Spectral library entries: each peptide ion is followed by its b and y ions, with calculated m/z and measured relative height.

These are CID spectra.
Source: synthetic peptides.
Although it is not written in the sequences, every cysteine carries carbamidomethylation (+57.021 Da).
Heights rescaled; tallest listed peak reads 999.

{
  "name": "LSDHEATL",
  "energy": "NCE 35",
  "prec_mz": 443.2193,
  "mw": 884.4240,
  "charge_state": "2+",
  "data": [[132.102,140,"y1"],[201.123,60,"b2"],[227.108,20,"b4 2+"],[233.150,250,"y2"],[285.648,10,"y5 2+"],[291.630,10,"b5 2+"],[304.187,40,"y3"],[316.150,10,"b3"],[327.148,20,"b6 2+"],[377.672,170,"b7 2+"],[433.229,10,"y4"],[453.209,30,"b4"],[570.288,30,"y5"],[582.252,80,"b5"],[653.289,420,"b6"],[685.315,110,"y6"],[754.337,999,"b7"],[772.347,150,"y7"]]
}

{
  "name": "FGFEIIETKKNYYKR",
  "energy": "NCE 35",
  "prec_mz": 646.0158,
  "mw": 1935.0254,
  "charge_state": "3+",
  "data": [[205.097,50,"b2"],[303.214,10,"y2"],[352.166,70,"b3"],[372.195,30,"y5 2+"],[436.243,40,"y6 2+"],[466.277,40,"y3"],[481.208,90,"b4"],[500.290,50,"y7 2+"],[533.284,10,"b9 2+"],[550.814,180,"y8 2+"],[594.292,60,"b5"],[597.332,100,"b10 2+"],[615.336,150,"y9 2+"],[629.341,90,"y4"],[654.353,30,"b11 2+"],[671.878,500,"y10 2+"],[707.376,40,"b6"],[728.420,460,"y11 2+"],[735.885,20,"b12 2+"],[743.383,130,"y5"],[792.941,999,"y12 2+"],[817.417,30,"b13 2+"],[836.419,20,"b7"],[866.475,919,"y13 2+"],[871.478,70,"y6"],[881.464,190,"b14 2+"],[894.986,999,"y14 2+"],[999.573,10,"y7"],[1065.562,20,"b9"],[1100.621,20,"y8"],[1193.656,10,"b10"]]
}

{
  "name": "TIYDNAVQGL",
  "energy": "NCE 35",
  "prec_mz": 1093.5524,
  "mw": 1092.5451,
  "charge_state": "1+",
  "data": [[317.182,28,"y3"],[378.202,28,"b3"],[416.250,42,"y4"],[487.287,56,"y5"],[493.229,56,"b4"],[601.330,141,"y6"],[607.272,70,"b5"],[678.309,492,"b6"],[716.357,155,"y7"],[777.378,788,"b7"],[879.421,718,"y8"],[905.436,999,"b8"],[962.458,774,"b9"]]
}

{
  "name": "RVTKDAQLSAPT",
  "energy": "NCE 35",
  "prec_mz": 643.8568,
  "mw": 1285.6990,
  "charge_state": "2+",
  "data": [[217.118,290,"y2"],[256.177,20,"b2"],[288.155,50,"y3"],[357.224,60,"b3"],[375.187,10,"y4"],[400.225,20,"b7 2+"],[456.767,50,"b8 2+"],[485.319,40,"b4"],[488.271,40,"y5"],[500.283,20,"b9 2+"],[535.801,440,"b10 2+"],[565.806,20,"y11 2+"],[584.328,230,"b11 2+"],[600.346,160,"b5"],[616.330,50,"y6"],[671.383,50,"b6"],[687.367,20,"y7"],[799.442,110,"b7"],[912.526,170,"b8"],[930.489,10,"y9"],[999.558,120,"b9"],[1070.595,999,"b10"]]
}